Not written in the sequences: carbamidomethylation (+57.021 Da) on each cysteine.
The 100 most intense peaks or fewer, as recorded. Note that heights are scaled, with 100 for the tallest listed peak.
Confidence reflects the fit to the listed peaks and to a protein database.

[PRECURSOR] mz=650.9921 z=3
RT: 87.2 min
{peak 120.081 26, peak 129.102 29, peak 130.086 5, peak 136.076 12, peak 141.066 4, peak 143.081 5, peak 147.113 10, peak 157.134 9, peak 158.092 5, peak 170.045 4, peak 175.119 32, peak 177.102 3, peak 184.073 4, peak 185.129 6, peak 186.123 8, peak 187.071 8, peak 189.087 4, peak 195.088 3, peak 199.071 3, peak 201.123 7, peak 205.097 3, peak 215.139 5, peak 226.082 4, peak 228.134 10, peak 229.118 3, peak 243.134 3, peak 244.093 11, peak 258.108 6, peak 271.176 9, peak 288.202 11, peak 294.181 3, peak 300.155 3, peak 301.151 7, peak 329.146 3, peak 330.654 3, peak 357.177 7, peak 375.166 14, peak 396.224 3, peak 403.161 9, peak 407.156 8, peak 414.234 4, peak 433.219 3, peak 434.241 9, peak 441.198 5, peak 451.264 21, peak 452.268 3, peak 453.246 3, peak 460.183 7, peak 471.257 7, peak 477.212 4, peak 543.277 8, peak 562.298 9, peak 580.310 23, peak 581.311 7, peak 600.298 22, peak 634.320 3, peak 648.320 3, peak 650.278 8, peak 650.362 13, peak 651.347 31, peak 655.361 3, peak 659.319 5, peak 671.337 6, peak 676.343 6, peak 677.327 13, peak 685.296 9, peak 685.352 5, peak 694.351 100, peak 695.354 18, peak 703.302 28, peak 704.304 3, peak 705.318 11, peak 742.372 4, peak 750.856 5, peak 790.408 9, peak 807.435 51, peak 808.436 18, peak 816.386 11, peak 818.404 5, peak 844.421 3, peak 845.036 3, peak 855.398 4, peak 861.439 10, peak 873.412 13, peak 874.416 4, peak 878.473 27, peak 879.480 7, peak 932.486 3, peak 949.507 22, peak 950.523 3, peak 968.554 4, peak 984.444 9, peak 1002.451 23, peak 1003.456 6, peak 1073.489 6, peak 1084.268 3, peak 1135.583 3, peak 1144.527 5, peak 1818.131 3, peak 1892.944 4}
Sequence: (-17.03)-QSGFGKDLGEAALNEYLR (0.99)
Molecular formula: C86H131N23O29; Monoisotopic mass: 1949.9483 Da; Precursor mass error: +3.2 ppm; Explained intensity: 75%; Backbone bonds with an ion: 14 of 17; From protein: Cytosolic 10-formyltetrahydrofolate dehydrogenase (ALDH1L1, O75891); Organism: Homo sapiens; Measured neutral mass: 1949.954 Da; Order not shown by the fragments: Q1-S2, G3-F4, K6-D7
Peaks accounted for:
120.081,imm(F)
136.076,imm(Y)
143.081,int(AA)
157.134,int(AL-28)
158.092,y1-17
175.119,y1
177.102,int(GF-28)
185.129,int(AL)
186.123,int(GK)
187.071,int(GE)
199.071,b2
201.123,int(DL-28)
205.097,int(GF)
226.082,int(NE-18)
228.134,int(LN)
229.118,int(DL)
244.093,int(NE)
258.108,int(GEA)
271.176,y2-17
288.202,y2
300.155,int(LGE)
301.151,int(GKD)
329.146,int(GEAA)
357.177,int(LNE)
375.166,a4
403.161,b4
407.156,int(NEY)
414.234,int(GKDL)
434.241,y3-17
451.264,y3
452.268,y3 M+1
460.183,b5
562.298,y4-18
580.310,y4
581.311,y4 M+1
676.343,y5-18
677.327,y5-17
685.296,b7-18
694.351,y5
695.354,y5 M+1
703.302,b7
704.304,b7 M+1
750.856,b15^2
790.408,y6-17
807.435,y6
808.436,y6 M+1
816.386,b8
855.398,b9-18
861.439,y7-17
873.412,b9
874.416,b9 M+1
878.473,y7
879.480,y7 M+1
932.486,y8-17
949.507,y8
984.444,b10-18
1002.451,b10
1003.456,b10 M+1
1073.489,b11
1135.583,y10
1144.527,b12

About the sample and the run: The origin of the sample is Homo sapiens. Conditions of this sample: clinical group: histologically normal; time: fetal; material: liver; extract: basic reversed-phase peptide fractionation; method: basic reversed-phase fractionation, LTQ Orbitrap Elite; fraction: 11. Proteolysis was carried out with trypsin. For these spectra the fragmentation method was HCD.